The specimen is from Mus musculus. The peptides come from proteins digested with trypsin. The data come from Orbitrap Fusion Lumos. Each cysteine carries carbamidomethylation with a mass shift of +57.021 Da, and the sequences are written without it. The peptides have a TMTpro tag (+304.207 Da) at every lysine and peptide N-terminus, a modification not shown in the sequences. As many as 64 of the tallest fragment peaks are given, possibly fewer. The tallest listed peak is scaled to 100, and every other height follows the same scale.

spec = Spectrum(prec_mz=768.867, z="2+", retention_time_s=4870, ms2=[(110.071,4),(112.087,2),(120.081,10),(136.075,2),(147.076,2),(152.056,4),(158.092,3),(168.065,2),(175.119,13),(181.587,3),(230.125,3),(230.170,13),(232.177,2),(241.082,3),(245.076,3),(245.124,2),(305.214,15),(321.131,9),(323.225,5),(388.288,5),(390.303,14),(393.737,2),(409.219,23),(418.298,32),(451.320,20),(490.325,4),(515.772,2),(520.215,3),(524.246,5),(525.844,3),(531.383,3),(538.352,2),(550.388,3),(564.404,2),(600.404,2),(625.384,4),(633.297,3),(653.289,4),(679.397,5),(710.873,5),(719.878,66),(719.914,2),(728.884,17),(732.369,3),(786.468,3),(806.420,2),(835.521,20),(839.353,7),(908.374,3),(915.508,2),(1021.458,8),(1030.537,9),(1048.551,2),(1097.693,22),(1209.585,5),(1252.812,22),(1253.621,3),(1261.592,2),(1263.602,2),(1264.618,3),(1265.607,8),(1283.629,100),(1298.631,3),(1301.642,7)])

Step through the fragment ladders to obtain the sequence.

The neutral mass calculated from the precursor m/z 768.867 and charge 2+ is 1535.719 Da.

y series (read from the C-terminus; start 19.018, water plus a proton):
y1 175.119: +156.101 = R
y3 409.219: +234.100 = a gap that could be A + Y, or F + S, or H + P
y4 524.246: +115.027 = D
y5 653.289: +129.043 = E
y ion 839.353: +186.064 = a gap that could be W, or A + D, or E + G
Gap from the last y ion to MH+: 697.37 = unidentified residues

b series (read from the N-terminus; start 1.007, a proton):
b1 418.298: +417.291 = L/I with the terminal +304.21
b2 531.383: +113.085 = L/I

Given the precursor mass, the b ion at 531.383 and the y ion at 839.353 break bonds that are 167.00 apart: S(+79.97)

From these steps alone: LLS(+79.97){186.064}ED{234.100}R. I and L are not distinguished.

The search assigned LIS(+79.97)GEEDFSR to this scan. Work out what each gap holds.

The gap of 186.064 is GE, calculated 186.064.
The gap of 234.100 is FS, calculated 234.100.
Peptide mass: 1535.719 Da (calculated).

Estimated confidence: firm, 99%
Assignments: 719.878 [precursor-H3PO4(2+)], 418.298 [b1], 409.219 [y3], 305.214 [whole tag], 390.303 [a1], 175.119 [y1], 120.081 [immonium F], 1030.537 [b7-H3PO4], 1021.458 [y9-H3PO4], 839.353 [y7], 524.246 [y4], 653.289 [y5], 908.374 [y8-H3PO4], 786.468 [b5-H3PO4], 531.383 [b2], 158.092 [y1-NH3], 600.404 [b3-H3PO4], 245.124 [y2-NH3], 915.508 [b6-H3PO4], 112.087 [immonium R-NH3]